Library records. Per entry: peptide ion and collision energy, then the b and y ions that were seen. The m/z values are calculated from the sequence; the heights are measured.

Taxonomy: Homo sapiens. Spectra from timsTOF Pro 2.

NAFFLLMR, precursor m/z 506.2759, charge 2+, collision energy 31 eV
-----
* 333.156 24 = b3
* 419.243 26 = y3
* 480.224 28 = b4
* 532.328 36 = y4
* 679.396 100 = y5
* 826.464 63 = y6
* 837.433 15 = b7
* 897.502 34 = y7
-----

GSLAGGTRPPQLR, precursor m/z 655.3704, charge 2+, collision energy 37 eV
-----
* 258.145 96 = b3
* 610.367 90 = y5
* 700.374 100 = b8
* 981.559 69 = y9
* 1135.622 30 = b12
-----

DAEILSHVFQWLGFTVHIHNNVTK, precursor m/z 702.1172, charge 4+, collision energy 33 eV
-----
* 316.114 43 = b3
* 481.762 55 = y8++
* 655.354 90 = y11++
* 683.865 67 = y12++
* 712.374 56 = y6
* 766.373 27 = b7
* 833.447 63 = y14++
* 865.441 56 = b8
* 1012.510 100 = b9
* 1140.568 54 = b10
* 1173.095 8 = b20++
-----

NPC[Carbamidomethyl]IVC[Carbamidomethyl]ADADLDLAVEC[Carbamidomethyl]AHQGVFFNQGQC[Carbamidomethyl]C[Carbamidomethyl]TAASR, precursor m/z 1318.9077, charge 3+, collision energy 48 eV
-----
* 485.218 51 = b4
* 584.286 100 = b5
* 665.304 63 = y6
* 744.317 53 = b6
* 1001.418 31 = b9
* 1010.414 26 = y9
* 1019.952 6 = y18++
* 1116.445 37 = b10
* 1249.542 71 = y22++
* 1306.084 6 = y23++
* 1420.139 65 = y25++
* 1686.219 31 = y30++
-----

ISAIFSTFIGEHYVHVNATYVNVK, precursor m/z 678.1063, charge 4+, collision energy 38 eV
-----
* 246.181 32 = y2
* 272.160 50 = b3
* 360.224 69 = y3
* 385.245 56 = b4
* 459.293 100 = y4
* 504.280 70 = y9++
* 532.313 23 = b5
* 619.345 19 = b6
* 622.343 34 = y11++
* 622.356 88 = y5
* 703.875 40 = y12++
* 720.393 10 = b7
* 723.404 49 = y6
* 772.404 36 = y13++
* 794.441 19 = y7
* 865.436 54 = y15++
* 867.461 19 = b8
* 908.484 47 = y8
* 921.979 48 = y16++
* 980.545 4 = b9
* 995.513 33 = y17++
* 1007.552 67 = y9
* 1046.036 31 = y18++
* 1089.553 43 = y19++
* 1144.611 33 = y10
* 1163.087 49 = y20++
* 1219.629 40 = y21++
* 1243.679 5 = y11
* 1298.663 30 = y23++
-----

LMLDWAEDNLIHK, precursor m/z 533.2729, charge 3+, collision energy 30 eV
-----
* 245.132 69 = b2
* 284.172 33 = y2
* 397.256 38 = y3
* 470.248 35 = y8++
* 473.243 23 = b4
* 510.340 38 = y4
* 563.288 53 = y9++
* 620.801 100 = y10++
* 624.383 21 = y5
* 659.322 34 = b5
* 677.344 32 = y11++
* 726.353 25 = b12++
* 730.359 47 = b6
* 739.410 82 = y6
* 742.864 43 = y12++
* 859.402 13 = b7
* 868.452 76 = y7
* 939.489 91 = y8
* 1125.569 24 = y9
* 1201.556 35 = b10
* 1240.596 32 = y10
-----